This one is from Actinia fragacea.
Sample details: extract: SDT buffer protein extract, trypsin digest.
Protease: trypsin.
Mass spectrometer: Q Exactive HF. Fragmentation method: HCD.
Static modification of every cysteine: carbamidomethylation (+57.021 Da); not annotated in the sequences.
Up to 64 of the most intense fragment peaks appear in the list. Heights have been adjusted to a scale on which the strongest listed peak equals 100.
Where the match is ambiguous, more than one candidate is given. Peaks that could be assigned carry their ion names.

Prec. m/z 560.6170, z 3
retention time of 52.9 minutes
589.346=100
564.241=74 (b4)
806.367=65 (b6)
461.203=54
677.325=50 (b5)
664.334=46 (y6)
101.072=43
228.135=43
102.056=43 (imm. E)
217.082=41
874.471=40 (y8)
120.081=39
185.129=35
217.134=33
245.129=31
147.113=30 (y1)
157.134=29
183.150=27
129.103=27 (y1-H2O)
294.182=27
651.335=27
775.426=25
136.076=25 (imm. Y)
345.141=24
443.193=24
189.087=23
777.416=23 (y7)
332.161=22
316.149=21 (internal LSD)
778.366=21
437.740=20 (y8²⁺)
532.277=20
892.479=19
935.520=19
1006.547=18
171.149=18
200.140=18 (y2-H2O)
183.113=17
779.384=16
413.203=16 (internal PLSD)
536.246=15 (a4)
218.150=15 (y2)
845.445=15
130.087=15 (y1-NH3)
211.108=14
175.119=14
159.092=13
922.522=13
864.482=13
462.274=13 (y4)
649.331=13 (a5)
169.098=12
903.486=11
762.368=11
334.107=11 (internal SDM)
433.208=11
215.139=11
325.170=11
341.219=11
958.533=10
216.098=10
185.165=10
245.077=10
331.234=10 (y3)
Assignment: YRDEIEPLSDMLAK (prob. 99%)
Modified residues: none; Calculated mass: 1678.8236 Da; Mass error: +3.3 ppm; Bonds covered: 9 of 13; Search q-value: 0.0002; Precursor neutral mass: 1678.829 Da